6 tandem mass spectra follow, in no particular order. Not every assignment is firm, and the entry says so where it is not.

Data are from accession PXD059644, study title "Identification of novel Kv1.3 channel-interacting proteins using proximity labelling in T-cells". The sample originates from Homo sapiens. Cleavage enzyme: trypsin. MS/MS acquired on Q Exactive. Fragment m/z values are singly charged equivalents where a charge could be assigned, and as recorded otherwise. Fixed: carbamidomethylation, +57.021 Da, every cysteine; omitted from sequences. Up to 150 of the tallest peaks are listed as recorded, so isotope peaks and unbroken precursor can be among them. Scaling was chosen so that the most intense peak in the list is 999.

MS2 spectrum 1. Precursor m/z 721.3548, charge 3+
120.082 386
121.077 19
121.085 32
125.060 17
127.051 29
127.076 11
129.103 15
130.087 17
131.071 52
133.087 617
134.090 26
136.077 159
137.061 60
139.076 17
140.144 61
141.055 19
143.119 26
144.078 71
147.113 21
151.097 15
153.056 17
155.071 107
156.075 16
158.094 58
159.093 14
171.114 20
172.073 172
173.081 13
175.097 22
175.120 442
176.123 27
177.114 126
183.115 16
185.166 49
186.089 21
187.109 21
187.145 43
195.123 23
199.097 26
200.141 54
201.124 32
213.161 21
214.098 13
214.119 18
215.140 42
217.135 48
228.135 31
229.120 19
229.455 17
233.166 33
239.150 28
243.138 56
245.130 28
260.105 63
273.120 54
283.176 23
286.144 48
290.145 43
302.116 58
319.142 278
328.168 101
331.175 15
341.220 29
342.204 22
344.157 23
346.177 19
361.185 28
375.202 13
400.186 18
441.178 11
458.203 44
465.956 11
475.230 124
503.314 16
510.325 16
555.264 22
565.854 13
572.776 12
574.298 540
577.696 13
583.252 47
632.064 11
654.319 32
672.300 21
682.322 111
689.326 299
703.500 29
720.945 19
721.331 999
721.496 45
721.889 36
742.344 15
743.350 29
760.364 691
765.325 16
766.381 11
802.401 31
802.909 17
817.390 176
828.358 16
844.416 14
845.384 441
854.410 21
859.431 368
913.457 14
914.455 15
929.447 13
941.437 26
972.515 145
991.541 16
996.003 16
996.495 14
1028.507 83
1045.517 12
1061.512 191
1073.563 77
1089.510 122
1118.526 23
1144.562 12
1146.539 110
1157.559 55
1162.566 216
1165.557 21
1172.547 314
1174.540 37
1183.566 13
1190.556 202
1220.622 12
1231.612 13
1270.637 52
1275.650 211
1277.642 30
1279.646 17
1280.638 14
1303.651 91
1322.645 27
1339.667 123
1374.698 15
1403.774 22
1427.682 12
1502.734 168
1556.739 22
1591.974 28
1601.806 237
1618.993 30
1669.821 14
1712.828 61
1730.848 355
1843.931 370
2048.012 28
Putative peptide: NGFLEVYPFTLVADVNADR plus a sodium ion in place of a proton (+21.982 Da), site not determined (fairly high)
Protein's organism: Homo sapiens | Observed mass: 2161.043 Da
Peak assignments: 760.364 y7, 574.298 y5, 175.120 y1, 845.384 b7, 120.082 immonium F, 1843.931 y16, 859.431 y8, 1730.848 y15, 1172.547 b10-H2O, 689.326 y6, 319.142 b3, 1162.566 a10, 1275.650 a11, 1190.556 b10, 1061.512 a9, 817.390 a7, 172.073 b2, 136.077 immonium Y, 972.515 y9, 475.230 y4, 1089.510 b9, 682.322 b6, 328.168 int PFT-H2O, 1303.651 b11, 1073.563 y10, 144.078 a2, 1712.828 y15-H2O, 158.094 y1-NH3, 302.116 b3-NH3, 273.120 y2-NH3, 185.166 int LV-CO, 286.144 int VAD, 217.135 int PF-CO, 583.252 b5, 458.203 y4-NH3, 187.145 int TL-CO, 290.145 y2, 215.140 int TL, 121.085 immonium F 13C, 245.130 int PF, 2048.012 y18, 361.185 y3, 176.123 y1 13C, 143.119 int VA-CO, 344.157 y3-NH3, 213.161 int LV, 186.089 int NA, 672.300 y6-NH3, 171.114 int VA, 346.177 int PFT, 400.186 int ADVN, 214.119 int VN, 996.003 y17 2+, 828.358 b7-NH3, 913.457 y16-H2O 2+, 1669.821 b15-H2O

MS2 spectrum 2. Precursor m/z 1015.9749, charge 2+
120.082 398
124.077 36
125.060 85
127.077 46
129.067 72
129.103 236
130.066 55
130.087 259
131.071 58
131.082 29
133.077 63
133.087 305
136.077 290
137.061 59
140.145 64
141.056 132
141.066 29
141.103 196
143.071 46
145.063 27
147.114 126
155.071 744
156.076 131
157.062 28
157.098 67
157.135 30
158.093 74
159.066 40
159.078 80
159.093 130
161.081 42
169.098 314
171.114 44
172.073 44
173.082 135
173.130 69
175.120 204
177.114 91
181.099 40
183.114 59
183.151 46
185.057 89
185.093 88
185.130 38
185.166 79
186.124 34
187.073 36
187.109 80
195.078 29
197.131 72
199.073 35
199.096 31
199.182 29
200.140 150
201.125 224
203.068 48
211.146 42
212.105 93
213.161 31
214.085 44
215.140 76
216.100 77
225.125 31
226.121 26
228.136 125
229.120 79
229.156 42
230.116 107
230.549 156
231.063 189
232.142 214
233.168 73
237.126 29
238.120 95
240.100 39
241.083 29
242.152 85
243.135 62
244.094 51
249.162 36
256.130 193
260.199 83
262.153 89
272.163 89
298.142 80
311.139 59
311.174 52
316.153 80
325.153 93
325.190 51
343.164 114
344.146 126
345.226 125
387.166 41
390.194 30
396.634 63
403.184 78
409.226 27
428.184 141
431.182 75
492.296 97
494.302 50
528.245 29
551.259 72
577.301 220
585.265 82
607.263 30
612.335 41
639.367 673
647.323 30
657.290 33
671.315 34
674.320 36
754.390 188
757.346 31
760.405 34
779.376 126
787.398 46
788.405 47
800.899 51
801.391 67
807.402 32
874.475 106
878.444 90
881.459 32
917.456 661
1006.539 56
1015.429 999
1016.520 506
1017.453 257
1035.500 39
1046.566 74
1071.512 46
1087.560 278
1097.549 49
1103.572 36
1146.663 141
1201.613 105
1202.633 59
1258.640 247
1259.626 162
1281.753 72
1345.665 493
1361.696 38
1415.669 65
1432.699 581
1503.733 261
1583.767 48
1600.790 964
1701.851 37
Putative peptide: N(deam)DLSPASSGNAVYDFFIGR (fairly high)
Bond coverage: 16 of 18 | Protein's organism: Homo sapiens | Observed mass: 2029.935 Da | Order not shown by the fragments: N1-D2, A11-V12
Peak assignments: 1600.790 y15, 639.367 y5, 917.456 y7, 1432.699 y13, 1345.665 y12, 120.082 immonium F, 169.098 int PA, 136.077 immonium Y, 1087.560 y9, 1503.733 y14, 1258.640 y11, 201.125 int LS, 232.142 y2, 175.120 y1, 141.103 int PA-CO, 256.130 int SPA, 231.063 b2, 754.390 y6, 344.146 b3, 345.226 y3, 343.164 int SPAS, 1201.613 y10, 492.296 y4, 238.120 int SPA-H2O, 185.093 int SP, 159.078 int AS, 316.153 a3, 229.120 int DL, 403.184 a4, 431.182 b4, 158.093 y1-NH3, 173.130 int LS-CO, 157.098 int SP-CO, 1415.669 y13-NH3, 183.114 int LS-H2O, 800.899 y15 2+, 1583.767 y15-NH3, 203.068 a2, 172.073 int GN, 171.114 int AV, 141.066 int AS-H2O, 131.082 int AS-CO, 145.063 int SG

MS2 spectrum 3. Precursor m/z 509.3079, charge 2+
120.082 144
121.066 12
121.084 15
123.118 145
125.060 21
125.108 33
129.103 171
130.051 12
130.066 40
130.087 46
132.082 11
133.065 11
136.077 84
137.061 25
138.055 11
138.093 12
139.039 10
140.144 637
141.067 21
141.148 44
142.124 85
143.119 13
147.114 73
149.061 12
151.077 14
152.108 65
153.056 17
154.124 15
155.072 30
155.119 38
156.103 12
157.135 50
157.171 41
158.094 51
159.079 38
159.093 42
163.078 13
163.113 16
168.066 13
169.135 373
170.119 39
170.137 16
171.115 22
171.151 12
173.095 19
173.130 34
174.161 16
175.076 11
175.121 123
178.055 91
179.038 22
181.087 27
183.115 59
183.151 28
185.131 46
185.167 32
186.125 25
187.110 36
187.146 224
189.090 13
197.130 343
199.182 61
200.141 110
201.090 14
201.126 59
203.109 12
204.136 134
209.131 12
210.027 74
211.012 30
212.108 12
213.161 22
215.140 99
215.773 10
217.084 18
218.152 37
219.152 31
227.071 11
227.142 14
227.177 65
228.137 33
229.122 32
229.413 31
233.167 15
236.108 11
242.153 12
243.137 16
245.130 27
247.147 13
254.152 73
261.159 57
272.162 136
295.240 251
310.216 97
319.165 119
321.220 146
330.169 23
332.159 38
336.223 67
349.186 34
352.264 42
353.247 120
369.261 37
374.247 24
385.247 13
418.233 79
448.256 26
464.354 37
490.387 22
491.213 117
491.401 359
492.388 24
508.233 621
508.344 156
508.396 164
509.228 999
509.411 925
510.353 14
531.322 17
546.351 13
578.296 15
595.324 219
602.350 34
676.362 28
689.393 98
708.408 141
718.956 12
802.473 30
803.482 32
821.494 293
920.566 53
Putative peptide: PVLIFVSSR (high)
Bond coverage: 7 of 8 | Protein's organism: Homo sapiens | Observed mass: 1016.601 Da | Order not shown by the fragments: none
Peak assignments: 169.135 a2, 197.130 b2, 821.494 y7, 595.324 y5, 120.082 immonium F, 708.408 y6, 175.121 y1, 310.216 b3, 920.566 y8, 158.094 y1-NH3, 332.159 y3-NH3, 349.186 y3, 803.482 y7-H2O, 245.130 y2-NH3, 448.256 y4, 374.247 int LIF, 170.137 a2 13C, 121.084 immonium F 13C, 578.296 y5-NH3

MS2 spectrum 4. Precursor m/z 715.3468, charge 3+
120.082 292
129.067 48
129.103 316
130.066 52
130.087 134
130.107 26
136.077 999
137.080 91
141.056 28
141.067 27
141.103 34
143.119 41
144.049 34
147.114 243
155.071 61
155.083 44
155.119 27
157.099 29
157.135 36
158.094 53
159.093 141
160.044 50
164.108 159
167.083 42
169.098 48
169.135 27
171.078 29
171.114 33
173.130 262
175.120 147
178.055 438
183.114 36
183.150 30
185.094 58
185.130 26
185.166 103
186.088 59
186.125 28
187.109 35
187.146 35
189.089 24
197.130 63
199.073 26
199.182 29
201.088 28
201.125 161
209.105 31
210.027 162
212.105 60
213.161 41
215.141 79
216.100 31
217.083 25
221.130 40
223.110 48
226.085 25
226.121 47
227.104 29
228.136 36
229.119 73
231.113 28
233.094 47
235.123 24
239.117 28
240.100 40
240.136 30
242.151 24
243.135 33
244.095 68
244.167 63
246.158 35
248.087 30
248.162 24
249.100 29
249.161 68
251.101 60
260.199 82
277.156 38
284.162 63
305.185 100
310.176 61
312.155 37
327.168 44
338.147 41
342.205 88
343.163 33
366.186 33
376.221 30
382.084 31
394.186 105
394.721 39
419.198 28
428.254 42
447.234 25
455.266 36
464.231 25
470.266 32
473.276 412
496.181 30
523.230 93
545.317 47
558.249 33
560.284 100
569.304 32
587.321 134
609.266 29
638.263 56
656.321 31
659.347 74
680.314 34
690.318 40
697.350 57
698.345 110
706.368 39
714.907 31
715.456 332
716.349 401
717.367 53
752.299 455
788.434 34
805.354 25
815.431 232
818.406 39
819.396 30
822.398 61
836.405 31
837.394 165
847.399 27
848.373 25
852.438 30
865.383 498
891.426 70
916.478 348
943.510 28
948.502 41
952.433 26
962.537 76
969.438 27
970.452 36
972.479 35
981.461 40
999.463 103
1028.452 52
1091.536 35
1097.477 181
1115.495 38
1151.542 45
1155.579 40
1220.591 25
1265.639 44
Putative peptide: none found
Observed mass: 2143.019 Da

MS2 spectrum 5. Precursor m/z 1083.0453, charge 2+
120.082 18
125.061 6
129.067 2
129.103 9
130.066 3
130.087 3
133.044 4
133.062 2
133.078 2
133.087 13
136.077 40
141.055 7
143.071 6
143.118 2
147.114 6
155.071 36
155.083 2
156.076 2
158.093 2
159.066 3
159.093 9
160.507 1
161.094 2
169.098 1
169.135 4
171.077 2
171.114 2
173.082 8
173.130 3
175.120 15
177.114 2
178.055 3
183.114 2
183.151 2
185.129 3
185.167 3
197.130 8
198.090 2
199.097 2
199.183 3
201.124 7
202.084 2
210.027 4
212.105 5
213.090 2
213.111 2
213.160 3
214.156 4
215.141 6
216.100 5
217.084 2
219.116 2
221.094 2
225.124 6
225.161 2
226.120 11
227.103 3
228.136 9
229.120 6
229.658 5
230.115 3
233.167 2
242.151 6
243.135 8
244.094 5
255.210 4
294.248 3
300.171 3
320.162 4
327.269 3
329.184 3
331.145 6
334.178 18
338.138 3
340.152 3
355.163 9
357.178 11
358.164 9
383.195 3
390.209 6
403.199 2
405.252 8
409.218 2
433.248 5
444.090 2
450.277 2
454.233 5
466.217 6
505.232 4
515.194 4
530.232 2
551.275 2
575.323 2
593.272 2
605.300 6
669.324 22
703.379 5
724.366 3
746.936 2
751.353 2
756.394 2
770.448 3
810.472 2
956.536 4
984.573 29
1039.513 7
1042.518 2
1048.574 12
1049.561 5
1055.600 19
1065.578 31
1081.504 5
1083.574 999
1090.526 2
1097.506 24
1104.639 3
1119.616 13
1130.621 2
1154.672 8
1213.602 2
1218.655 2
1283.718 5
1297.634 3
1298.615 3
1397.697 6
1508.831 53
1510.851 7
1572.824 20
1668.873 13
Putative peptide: LGYVCPQEVAPM(ox)LQQFIR (low)
Observed mass: 2164.076 Da
Peak assignments: 1508.831 y13-CH4SO, 136.077 immonium Y, 984.573 y8-CH4SO, 1572.824 y13, 1055.600 y9-CH4SO, 120.082 immonium F, 334.178 b3, 175.120 y1, 1119.616 y9, 1668.873 y14-CH4SO, 1048.574 y8, 1154.672 y10-CH4SO, 405.252 a4, 1283.718 y11-CH4SO, 433.248 b4, 133.044 immonium C(cam), 1297.634 b12-CH4SO, 1218.655 y10, 143.118 a2, 593.272 b5, 158.093 y1-NH3, 171.114 b2

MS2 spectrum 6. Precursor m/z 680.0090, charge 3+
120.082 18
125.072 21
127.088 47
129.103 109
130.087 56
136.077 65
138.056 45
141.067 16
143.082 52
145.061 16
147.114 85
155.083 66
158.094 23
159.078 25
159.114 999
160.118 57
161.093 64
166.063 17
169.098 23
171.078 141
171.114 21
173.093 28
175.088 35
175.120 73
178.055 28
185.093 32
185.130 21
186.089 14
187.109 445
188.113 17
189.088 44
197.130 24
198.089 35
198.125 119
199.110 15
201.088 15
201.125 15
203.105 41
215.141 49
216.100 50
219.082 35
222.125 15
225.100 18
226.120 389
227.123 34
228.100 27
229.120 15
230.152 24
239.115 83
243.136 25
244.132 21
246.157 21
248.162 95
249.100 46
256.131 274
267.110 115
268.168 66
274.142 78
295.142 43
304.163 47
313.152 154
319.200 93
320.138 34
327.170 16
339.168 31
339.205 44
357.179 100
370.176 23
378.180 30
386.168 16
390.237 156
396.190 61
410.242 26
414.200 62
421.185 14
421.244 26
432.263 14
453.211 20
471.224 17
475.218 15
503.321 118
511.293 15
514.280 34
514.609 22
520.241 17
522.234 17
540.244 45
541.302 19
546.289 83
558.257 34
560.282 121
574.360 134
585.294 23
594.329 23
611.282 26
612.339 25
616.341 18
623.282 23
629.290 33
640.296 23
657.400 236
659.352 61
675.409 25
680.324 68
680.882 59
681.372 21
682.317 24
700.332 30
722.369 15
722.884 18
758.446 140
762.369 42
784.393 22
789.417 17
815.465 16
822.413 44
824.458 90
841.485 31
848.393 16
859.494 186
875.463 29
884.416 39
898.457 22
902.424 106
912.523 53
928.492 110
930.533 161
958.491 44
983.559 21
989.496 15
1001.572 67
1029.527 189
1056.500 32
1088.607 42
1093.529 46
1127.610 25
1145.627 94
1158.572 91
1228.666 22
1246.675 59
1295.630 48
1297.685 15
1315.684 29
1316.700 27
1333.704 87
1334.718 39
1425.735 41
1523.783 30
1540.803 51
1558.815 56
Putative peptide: unknown
Observed mass: 2037.005 Da